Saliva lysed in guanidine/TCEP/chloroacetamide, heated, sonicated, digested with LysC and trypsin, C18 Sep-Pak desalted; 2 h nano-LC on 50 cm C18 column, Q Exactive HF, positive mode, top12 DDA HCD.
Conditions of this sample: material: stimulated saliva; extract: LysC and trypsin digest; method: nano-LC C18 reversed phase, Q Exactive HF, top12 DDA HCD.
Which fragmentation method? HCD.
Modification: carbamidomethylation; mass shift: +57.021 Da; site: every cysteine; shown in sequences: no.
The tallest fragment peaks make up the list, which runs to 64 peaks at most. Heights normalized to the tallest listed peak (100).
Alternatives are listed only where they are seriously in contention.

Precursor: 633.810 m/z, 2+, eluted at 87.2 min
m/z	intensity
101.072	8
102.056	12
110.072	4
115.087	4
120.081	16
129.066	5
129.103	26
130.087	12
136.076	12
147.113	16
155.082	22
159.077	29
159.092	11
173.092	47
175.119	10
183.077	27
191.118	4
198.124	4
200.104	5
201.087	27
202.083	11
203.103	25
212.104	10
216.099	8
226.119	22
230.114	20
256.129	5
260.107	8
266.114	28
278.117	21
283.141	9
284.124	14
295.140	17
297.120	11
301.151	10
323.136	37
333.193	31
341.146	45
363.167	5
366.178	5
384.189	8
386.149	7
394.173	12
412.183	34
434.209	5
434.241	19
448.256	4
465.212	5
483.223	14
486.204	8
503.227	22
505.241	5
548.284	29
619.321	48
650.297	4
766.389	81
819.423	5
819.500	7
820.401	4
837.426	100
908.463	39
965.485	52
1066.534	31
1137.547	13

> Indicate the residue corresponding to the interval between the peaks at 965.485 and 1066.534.
The residue mass of threonine (T) is 101.048, which matches the gap of 101.049.

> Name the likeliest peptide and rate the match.
EATGAAFANTWK
Assignment confidence: 99%
Could also be: none close

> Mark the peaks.
101.07 is int GA-CO | 102.06 is a1 | 120.08 is immonium F | 129.07 is int GA | 129.10 is y1-H2O | 130.09 is y1-NH3 | 147.11 is y1 | 159.08 is int TG | 159.09 is immonium W | 173.09 is a2 | 183.08 is b2-H2O | 200.10 is int GAA | 201.09 is b2 | 212.10 is int ATG-H2O | 216.10 is int NT | 230.11 is int ATG | 284.12 is b3-H2O | 301.15 is int ATGA | 333.19 is y2 | 341.15 is b4-H2O | 412.18 is b5-H2O | 434.24 is y3 | 483.22 is b6-H2O | 548.28 is y4 | 619.32 is y5 | 766.39 is y6 | 819.42 is y7-H2O | 820.40 is y7-NH3 | 837.43 is y7 | 908.46 is y8 | 965.49 is y9 | 1066.53 is y10